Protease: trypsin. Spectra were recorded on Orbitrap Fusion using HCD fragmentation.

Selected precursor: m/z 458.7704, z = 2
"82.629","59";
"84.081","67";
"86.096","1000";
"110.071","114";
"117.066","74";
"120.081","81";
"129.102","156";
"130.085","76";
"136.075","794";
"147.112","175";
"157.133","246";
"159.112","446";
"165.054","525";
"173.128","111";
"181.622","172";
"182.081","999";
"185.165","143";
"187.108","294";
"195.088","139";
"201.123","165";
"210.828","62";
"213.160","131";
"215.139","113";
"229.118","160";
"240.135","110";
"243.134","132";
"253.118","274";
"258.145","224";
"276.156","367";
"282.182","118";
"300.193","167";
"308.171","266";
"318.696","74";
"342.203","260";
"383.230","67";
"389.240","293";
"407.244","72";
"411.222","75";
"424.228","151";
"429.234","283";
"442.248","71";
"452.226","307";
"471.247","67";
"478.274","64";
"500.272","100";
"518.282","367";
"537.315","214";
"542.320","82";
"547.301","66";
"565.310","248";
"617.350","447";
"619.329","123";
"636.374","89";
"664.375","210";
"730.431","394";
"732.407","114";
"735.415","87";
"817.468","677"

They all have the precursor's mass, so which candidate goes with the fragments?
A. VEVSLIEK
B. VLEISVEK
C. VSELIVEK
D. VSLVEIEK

VSLVEIEK, labeled D. b and y ions matched: 5 for A, 6 for B, 7 for C and 9 for D.

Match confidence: 99%
Fragment annotation: {"84.081": "imm. K-NH3", "86.096": "imm. L/I", "129.102": "y1-H2O", "130.085": "y1-NH3", "147.112": "y1", "159.112": "a2", "187.108": "b2", "258.145": "y2-H2O", "276.156": "y2", "282.182": "b3-H2O", "300.193": "b3", "342.203": "int(LVE)", "389.240": "y3", "429.234": "int(SLVE)", "471.247": "int(VEIE)", "500.272": "y4-H2O", "518.282": "y4", "617.350": "y5", "730.431": "y6", "817.468": "y7"}